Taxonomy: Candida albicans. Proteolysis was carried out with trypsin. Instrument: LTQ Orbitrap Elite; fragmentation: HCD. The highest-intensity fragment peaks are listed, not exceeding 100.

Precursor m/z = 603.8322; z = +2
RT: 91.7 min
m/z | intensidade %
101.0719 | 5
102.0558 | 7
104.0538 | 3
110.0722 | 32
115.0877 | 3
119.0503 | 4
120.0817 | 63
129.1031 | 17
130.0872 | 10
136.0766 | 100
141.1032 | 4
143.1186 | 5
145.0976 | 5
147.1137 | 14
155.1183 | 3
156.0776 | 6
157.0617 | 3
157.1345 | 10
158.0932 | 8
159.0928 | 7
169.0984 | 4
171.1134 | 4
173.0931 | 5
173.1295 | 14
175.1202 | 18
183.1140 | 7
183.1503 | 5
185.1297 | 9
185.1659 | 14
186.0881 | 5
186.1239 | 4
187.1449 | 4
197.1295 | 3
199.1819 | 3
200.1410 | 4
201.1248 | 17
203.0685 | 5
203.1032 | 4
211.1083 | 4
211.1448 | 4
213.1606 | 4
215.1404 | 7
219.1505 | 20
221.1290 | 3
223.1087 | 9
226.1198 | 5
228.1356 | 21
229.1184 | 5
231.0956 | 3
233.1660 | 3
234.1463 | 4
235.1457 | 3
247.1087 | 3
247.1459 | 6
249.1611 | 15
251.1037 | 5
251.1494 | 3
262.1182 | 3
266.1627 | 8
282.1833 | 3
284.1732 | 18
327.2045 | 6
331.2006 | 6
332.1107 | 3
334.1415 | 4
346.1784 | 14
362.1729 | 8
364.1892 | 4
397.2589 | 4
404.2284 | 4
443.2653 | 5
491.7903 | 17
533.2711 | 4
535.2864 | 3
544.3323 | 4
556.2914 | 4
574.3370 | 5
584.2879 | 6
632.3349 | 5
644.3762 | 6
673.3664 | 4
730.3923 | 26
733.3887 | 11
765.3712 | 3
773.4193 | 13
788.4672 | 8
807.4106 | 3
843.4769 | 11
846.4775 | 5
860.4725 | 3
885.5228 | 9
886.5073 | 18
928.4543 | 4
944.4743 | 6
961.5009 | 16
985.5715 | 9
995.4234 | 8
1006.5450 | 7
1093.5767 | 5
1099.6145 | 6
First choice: LSYIGEFLHK
Probability correct: 99%
Mods: none | Monoisotopic mass: 1205.6445 Da | Precursor mass error: +4.5 ppm | Backbone bonds with an ion: 9 of 9 | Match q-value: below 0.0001 | Protein match: dolichol kinase (CAALFM_C302690CA, A0A1D8PJH3) | Position in protein: 424-433 | Taxon: Candida albicans | Order not fixed by the main ion series: none
Identified fragments:
102.0558	imm(E)
110.0722	imm(H)
120.0817	imm(F)
129.1031	y1-H2O
130.0872	y1-NH3
136.0766	imm(Y)
143.1186	internal IG-CO
147.1137	y1
171.1134	internal IG
173.1295	a2
183.1140	b2-H2O
201.1248	b2
223.1087	internal SY-CO
251.1037	internal SY
266.1627	y2-H2O
284.1732	y2
334.1415	internal GEF
346.1784	b3-H2O
364.1892	b3
397.2589	y3
544.3323	y4
673.3664	y5
730.3923	y6
843.4769	y7
1006.5450	y8
1093.5767	y9